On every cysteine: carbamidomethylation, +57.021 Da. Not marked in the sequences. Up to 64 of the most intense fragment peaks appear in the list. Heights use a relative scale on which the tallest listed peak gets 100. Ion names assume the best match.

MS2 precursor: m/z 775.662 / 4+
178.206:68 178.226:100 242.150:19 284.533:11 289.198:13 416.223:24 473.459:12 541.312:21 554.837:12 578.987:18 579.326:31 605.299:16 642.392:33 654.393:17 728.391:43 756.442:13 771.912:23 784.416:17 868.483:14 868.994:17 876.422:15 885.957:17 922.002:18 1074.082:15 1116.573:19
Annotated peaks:
ion	m/z
y4	416.223
y6	642.392
y11	1116.573
y13^2+	728.391
y14^2+	771.912
y16^2+	885.957
b5	541.312
b6	654.393
Peptide candidates:
1) AGGK(+114.04)ILTFDQLALDSPK(+114.04)GCGTVLLSGPR (outside chance)

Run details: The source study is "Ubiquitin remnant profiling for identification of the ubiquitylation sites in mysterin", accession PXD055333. Species: Homo sapiens. Conditions of this sample: strain: HEK293T; material: cells; genotype: mysterin RING finger and ATPase mutant (H4014N/K2426A/K2775A) overexpression; extract: K-ε-GG ubiquitin remnant peptide enrichment. Digest: trypsin. Fragmentation by HCD; spectra measured on Orbitrap Fusion Lumos.